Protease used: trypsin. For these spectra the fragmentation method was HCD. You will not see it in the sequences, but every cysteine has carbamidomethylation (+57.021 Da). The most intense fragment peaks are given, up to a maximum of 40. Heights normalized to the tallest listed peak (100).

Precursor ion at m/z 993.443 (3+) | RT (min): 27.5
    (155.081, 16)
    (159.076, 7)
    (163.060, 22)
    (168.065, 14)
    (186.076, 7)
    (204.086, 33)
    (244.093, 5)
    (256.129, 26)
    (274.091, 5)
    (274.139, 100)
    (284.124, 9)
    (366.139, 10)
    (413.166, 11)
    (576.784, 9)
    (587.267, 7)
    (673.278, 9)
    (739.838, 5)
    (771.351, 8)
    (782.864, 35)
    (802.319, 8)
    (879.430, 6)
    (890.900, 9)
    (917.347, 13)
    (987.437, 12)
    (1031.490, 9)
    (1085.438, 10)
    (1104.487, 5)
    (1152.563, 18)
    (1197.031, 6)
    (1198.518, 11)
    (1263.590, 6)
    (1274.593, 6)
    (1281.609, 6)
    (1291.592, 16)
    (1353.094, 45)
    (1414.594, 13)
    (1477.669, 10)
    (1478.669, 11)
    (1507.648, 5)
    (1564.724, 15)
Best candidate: GGSEDQVEDPALSEPGEEPQRPSPSEPGT
Confidence: 0.90
PTMs: none | Monoisotopic mass: 2977.3061 Da | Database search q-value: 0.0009 | Neutral mass: 2977.307 Da | Termini: one end was not made by the enzyme | Order taken from the database: G1-V7, P10-A11, S13-E14, P15-E17, P19-R21, P22-S23, P24-E26, P27-T29
Marked peaks: 274.139 (y3), 587.267 (y6), 771.351 (y8), 1152.563 (y11), 576.784 (y11^2), 1281.609 (y12), 1564.724 (y15), 782.864 (y15^2), 890.900 (y17^2), 1031.490 (y20^2), 673.278 (b7), 802.319 (b8), 917.347 (b9), 1085.438 (b11), 1198.518 (b12), 1414.594 (b14), 1104.487 (b21^2), 1353.094 (b26^2), 159.076 (y2-H2O), 256.129 (y3-H2O), 1263.590 (y12-H2O), 987.437 (precursor-H2O^3), 155.081 (internal-PG), 244.093 (internal-DQ), 284.124 (internal-DPA), 413.166 (internal-EDPA)